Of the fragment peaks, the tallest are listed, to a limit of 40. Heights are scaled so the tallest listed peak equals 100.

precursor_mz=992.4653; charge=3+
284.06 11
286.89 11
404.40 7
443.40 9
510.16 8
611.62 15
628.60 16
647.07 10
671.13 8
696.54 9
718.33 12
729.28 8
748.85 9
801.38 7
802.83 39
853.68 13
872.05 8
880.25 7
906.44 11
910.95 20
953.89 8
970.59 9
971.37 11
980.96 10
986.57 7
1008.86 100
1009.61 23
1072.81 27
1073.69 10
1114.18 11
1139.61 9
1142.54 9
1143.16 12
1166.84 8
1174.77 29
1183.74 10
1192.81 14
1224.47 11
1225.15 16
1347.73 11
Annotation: y_4 = 404.40; y_13²⁺ or y_20³⁺ = 696.54; y_15²⁺ = 802.83; parent-H2O³⁺ = 986.57; y_19²⁺ = 1008.86; y_21²⁺ = 1072.81; b_12-NH3 = 1139.61; y_23²⁺ = 1174.77; y_24²⁺ = 1224.47
Peptide call: ELGTQVGM[Oxidation]GAPVSEPDYGQQKGPNDTAGR, 90%
PTMs: oxidation on M8; Calculated monoisotopic mass: 2974.3727 Da; Error: +0.5 ppm; Backbone bonds with an ion: 6 of 28; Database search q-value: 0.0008; Protein match: Uncharacterized protein (KEC54_21510, A0AAX3WC83); Taxon: Methylorubrum extorquens; Neutral mass: 2974.374 Da; Order taken from the database: E1-Q5, G7-M8, G9-A10, P11-E14, P15-D25, T26-R29

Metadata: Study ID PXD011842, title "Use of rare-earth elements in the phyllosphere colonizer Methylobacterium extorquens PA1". The sample under study is from Methylorubrum extorquens PA1. The sample: strain: PA1; material: bacterial cells; setting: in planta (Arabidopsis thaliana phyllosphere). Digest: trypsin. Instrument: Orbitrap Fusion (fragmentation by HCD). Expect fragment mass errors of up to 0.5 m/z.